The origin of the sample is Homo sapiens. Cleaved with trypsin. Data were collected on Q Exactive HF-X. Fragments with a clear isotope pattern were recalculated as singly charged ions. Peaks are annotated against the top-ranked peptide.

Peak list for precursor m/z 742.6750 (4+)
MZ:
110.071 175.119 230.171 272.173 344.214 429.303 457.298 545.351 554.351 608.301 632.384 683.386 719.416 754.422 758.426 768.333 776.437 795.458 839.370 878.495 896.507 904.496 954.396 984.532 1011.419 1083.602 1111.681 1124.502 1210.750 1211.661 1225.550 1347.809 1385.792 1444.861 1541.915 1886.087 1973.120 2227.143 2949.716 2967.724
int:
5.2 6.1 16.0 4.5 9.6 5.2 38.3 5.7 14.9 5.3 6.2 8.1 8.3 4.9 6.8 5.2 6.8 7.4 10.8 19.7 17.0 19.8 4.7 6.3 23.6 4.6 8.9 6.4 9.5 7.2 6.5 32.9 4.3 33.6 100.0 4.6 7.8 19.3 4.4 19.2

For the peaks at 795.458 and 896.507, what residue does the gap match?
Measured gap 101.049 versus residue mass 101.048: a match to threonine (T).

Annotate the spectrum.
[(110.07, "Imm-H"), (175.12, "y1"), (230.17, "intact tag"), (272.17, "y2"), (344.21, "b1"), (429.30, "a2"), (457.30, "b2"), (554.35, "b3"), (683.39, "y6"), (754.42, "y7"), (795.46, "b6"), (878.50, "b7-18"), (896.51, "b7"), (1111.68, "y8"), (1210.75, "y9"), (1347.81, "y10"), (1444.86, "y11"), (1541.92, "y12"), (1886.09, "y16"), (1973.12, "y17")]

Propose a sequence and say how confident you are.
1. [+229.1629]-NLPPSGTVSSSGIPPHVK[+229.1629]APVSQPR (firm)

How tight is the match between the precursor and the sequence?
theoretical_mz=742.6750; error=+0.1 ppm.

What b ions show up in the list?
b1, b2, b3, b6 and b7.